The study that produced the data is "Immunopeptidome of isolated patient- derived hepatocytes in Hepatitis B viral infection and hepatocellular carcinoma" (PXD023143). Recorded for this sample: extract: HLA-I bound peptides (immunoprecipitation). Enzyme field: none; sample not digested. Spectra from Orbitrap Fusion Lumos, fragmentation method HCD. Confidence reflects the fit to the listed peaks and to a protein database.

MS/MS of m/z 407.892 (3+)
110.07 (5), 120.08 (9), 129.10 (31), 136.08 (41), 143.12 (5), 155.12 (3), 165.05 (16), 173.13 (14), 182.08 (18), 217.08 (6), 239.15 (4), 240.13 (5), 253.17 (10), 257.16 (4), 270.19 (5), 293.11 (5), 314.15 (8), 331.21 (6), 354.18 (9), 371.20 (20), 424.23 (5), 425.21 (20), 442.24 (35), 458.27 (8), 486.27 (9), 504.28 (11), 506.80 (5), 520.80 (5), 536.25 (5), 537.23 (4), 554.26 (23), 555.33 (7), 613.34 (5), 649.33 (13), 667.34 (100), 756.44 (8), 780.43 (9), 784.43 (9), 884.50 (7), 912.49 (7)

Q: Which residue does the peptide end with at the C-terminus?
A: Residue: tyrosine (Y).

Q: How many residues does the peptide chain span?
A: 10 residues.

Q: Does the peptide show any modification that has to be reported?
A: No.

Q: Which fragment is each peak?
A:
m/z 182.08: y(1) +Y
m/z 554.26: y(4) +RSE
m/z 667.34: y(5) +L
m/z 780.43: y(6) +L
m/z 257.16: b(2) +KQ
m/z 371.20: b(3) +N
m/z 442.24: b(4) +A
m/z 555.33: b(5) +L
m/z 520.80: b(9)++
m/z 293.11: y(2)-H2O
m/z 536.25: y(4)-H2O
m/z 537.23: y(4)-NH3
m/z 649.33: y(5)-H2O
m/z 239.15: b(2)-H2O
m/z 240.13: b(2)-NH3
m/z 120.08: b(2)-H2O++
m/z 354.18: b(3)-NH3
m/z 424.23: b(4)-H2O
m/z 425.21: b(4)-NH3
m/z 217.08: internal SE
m/z 270.19: internal LR
m/z 314.15: internal QNA
m/z 486.27: internal LRSE
m/z 136.08: Imm-Y

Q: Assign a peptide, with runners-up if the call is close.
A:
* KQNALLRSEY - 99%

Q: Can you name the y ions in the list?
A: y1, y4, y5 and y6.

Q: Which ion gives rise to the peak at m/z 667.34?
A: m/z 667.34, ion y(5), the last 5 residues (LRSEY), charge 1+.

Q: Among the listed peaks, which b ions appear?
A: b2, b3, b4, b5 and b9.

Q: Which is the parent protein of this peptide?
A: Apolipoprotein B-100 (APOB, P04114), residues 1593 to 1602.